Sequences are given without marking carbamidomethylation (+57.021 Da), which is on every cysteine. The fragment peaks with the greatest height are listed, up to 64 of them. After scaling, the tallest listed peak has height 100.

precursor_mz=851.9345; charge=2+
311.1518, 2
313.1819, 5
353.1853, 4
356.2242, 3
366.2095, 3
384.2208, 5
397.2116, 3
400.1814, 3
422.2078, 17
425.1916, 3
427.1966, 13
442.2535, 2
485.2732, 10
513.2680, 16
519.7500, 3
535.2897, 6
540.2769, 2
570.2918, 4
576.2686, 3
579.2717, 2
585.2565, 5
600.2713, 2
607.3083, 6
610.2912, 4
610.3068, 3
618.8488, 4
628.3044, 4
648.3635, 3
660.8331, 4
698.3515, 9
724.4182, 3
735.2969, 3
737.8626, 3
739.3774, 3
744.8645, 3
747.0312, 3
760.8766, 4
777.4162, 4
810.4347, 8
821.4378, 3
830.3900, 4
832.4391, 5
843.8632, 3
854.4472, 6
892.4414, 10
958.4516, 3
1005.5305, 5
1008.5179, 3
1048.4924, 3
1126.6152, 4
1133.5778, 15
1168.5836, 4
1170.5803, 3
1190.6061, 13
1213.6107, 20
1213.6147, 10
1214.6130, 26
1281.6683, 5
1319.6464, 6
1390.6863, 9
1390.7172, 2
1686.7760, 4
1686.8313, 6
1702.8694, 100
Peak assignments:
mz,ion
313.1819,b4
366.2095,b5-H2O
384.2208,b5
422.2078,y4
485.2732,a6
513.2680,b6
535.2897,y5
570.2918,b7
648.3635,y6
698.3515,b9
777.4162,y7
892.4414,y8
1005.5305,y9
1126.6152,y12-CH4SO
1133.5778,y11
1168.5836,b13
1190.6061,y12
1281.6683,b14
1319.6464,y13
1390.6863,y14
1702.8694,precursor
Best match: LAGAAEGGALDEIIAM[Oxidation]GK
Probability correct: 99%
Other candidates: n/a
Molecular formula: C72H123N19O26S | Monoisotopic mass: 1701.8607 Da | Backbone bonds with an ion: 10 of 17 | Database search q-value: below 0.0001 | Species: Caulobacter vibrioides | Order not shown by the fragments: L1-A4, G8-A9, A15-K18

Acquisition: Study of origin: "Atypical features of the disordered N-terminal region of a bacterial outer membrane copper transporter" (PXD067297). This sample is of Caulobacter vibrioides NA1000 origin. Caulobacter vibrioides strains with mutated or truncated PcoB (outer membrane copper transporter) and PcoA were compared by proteomics of periplasmic/outer membrane fractions. The study asks how the PcoB N-terminal domain affects PcoA and PcoB abundance and stability. Periplasmic/OM extraction with Zwittergent, FASP digestion with trypsin or trypsin/Glu-C, nanoElute C18 column, timsTOF Pro PASEF, Mascot search. Experimental condition: strain: NA1000; medium: PYE. Digestion enzyme: trypsin. Measurements were performed with timsTOF Pro as the instrument.